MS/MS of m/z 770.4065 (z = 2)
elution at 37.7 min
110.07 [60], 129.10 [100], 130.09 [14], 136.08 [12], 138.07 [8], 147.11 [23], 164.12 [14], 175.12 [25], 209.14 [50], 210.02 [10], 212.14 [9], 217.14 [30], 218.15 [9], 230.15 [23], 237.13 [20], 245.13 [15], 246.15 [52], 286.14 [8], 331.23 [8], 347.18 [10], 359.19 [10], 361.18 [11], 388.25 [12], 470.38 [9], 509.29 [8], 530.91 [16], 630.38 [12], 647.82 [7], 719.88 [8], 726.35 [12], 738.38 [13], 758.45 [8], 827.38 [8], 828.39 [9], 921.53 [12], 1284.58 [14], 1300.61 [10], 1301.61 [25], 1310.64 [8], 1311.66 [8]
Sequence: TKEEMYKELGLAK, 99%
Mods: none; Theoretical neutral mass: 1538.8014 Da; Error: -1.9 ppm; Bonds covered: 9 of 12; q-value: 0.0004; From protein: Arsenate reductase (arsC, A0A0K2GC24); Organism: Nitrospira moscoviensis
Assigned peaks:
* 129.10 = y1-H2O
* 130.09 = y1-NH3
* 136.08 = Imm-Y
* 147.11 = y1
* 212.14 = b2-H2O
* 218.15 = y2
* 230.15 = b2
* 331.23 = y3
* 359.19 = b3
* 388.25 = y4
* 630.38 = y6
* 719.88 = y12²⁺
* 921.53 = y8
* 1310.64 = y11
* 1311.66 = y11 iso1

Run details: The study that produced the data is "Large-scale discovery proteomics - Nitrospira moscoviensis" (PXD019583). Source organism: Nitrospira moscoviensis. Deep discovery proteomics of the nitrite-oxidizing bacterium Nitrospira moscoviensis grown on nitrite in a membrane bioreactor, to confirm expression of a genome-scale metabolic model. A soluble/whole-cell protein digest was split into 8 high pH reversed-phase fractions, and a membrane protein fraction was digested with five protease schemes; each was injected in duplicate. Conditions of this sample: run type: fraction series; strain: M-1; genome: NZ_CP011801.1; material: cells; medium: NOB mineral salts medium with nitrite; setting: membrane bioreactor, steady state; extract: soluble protein fraction, high pH reversed-phase fractionated; fraction: high pH fraction 3. Digested with trypsin. Acquisition instrument: Q Exactive.